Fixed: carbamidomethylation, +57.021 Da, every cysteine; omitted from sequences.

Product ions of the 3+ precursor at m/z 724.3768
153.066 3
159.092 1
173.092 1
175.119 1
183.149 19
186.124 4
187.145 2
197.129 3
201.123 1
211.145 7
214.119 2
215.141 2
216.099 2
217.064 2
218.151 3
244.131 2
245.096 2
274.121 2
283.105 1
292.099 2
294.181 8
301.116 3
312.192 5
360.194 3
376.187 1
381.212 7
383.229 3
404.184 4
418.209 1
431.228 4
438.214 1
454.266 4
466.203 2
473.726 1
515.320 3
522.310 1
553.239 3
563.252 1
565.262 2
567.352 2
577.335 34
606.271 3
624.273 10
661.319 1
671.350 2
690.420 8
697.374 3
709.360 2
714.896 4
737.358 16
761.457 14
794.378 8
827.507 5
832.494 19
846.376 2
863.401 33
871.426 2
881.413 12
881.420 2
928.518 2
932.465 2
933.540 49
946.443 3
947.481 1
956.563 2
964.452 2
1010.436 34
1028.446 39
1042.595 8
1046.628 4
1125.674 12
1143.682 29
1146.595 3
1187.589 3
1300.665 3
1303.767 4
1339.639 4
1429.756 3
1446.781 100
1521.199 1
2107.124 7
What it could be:
#1 NVDHSAIGSM(ox)PLTAALPVYAK (99%)
Modified residues: oxidation on M10 | Formula: C96H155N25O30S | Matched intensity: 69% | Observed mass: 2170.109 Da
Ions assigned: 173.092: int TA; 183.149: int PL-CO; 186.124: a2; 187.145: int LT-CO; 197.129: int PV; 201.123: y2-NH3; 211.145: int PL; 214.119: b2; 215.141: int LT; 218.151: y2; 244.131: int TAA; 245.096: int M(ox)P; 292.099: int GSM(ox); 294.181: int PLT-H2O; 312.192: int PLT; 360.194: int PVY; 381.212: y3; 383.229: int PLTA; 431.228: int PVYA; 438.214: a4; 454.266: int PLTAA; 466.203: b4; 553.239: b5; 563.252: b11^2; 567.352: int PLTAAL; 577.335: y5; 606.271: b6-H2O; 624.273: b6; 661.319: b13-H2O^2; 690.420: y6; 709.360: a7; 737.358: b7; 761.457: y7; 794.378: b8; 832.494: y8; 863.401: b9-H2O; 881.413: b9; 933.540: y9; 964.452: b10-CH4SO; 1010.436: b10-H2O; 1028.446: b10; 1046.628: y10; 1125.674: y11-H2O; 1143.682: y11; 1339.639: b13

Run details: The sample was prepared from Arabidopsis thaliana. The sample: strain: Col-0; material: root; treatment: biotin 150 µM, 1 h; extract: streptavidin pull-down of biotinylated proteins. Proteins were cut into peptides with trypsin. Spectra were acquired on Q Exactive HF. The software merged each recognised isotope cluster into one peak at charge 1.